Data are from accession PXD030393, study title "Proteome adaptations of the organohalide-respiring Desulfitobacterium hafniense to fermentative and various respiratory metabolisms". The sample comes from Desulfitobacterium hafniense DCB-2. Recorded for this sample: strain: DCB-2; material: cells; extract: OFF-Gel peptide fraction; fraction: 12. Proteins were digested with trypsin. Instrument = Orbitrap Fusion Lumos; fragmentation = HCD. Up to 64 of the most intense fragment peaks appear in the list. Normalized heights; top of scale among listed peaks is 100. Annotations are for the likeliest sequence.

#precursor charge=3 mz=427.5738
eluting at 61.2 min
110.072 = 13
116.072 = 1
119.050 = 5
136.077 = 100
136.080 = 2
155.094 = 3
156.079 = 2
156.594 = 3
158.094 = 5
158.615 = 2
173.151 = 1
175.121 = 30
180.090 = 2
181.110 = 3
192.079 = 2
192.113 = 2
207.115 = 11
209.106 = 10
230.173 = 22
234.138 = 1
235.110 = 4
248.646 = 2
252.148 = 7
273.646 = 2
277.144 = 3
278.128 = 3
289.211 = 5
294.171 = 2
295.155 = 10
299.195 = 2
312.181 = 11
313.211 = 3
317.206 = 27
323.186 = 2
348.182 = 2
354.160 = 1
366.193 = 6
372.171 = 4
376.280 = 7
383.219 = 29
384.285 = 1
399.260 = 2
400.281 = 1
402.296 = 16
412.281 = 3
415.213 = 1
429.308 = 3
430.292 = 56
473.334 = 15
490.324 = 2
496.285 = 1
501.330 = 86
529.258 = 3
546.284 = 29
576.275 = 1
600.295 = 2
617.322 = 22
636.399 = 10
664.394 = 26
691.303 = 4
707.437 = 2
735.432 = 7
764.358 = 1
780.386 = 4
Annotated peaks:
y1 +R: 175.121
y2 +H: 312.181
y2 2+: 156.594
y3 +A: 383.219
y3 2+: 192.113
y4 +Y: 546.284
y4 2+: 273.646
y5 +A: 617.322
y6 +Y: 780.386
b1 +[TMT6plex]-S: 317.206
b2 +L: 430.292
b3 +A: 501.330
b4 +Y: 664.394
b5 +A: 735.432
y1-NH3: 158.094
y2-H2O: 294.171
y2-NH3: 295.155
y3-NH3: 366.193
y4-NH3: 529.258
y5-NH3: 600.295
b2-H2O: 412.281
a1: 289.211
a2: 402.296
a3: 473.334
a4: 636.399
a5: 707.437
int. AH-CO: 181.110
int. AY-CO: 207.115
int. AH: 209.106
int. AY: 235.110
int. YAH: 372.171
imm. H: 110.072
imm. Y: 136.077
intact tag: 230.173
Interpretation: [TMT6plex]-SLAYAYAHR (99%)
Modifications: a TMT 6/10/11-plex tag on the N-terminus
Chemical formula: C56[13C]4H90N15[15N]O15
Precursor error: +9.3 ppm
Protein match: Large ribosomal subunit protein bL20 (rplT, B8FZK2)
Position in protein: 42-50
Organism: Desulfitobacterium hafniense
Observed mass: 1279.700 Da
Order not fixed by the main ion series: none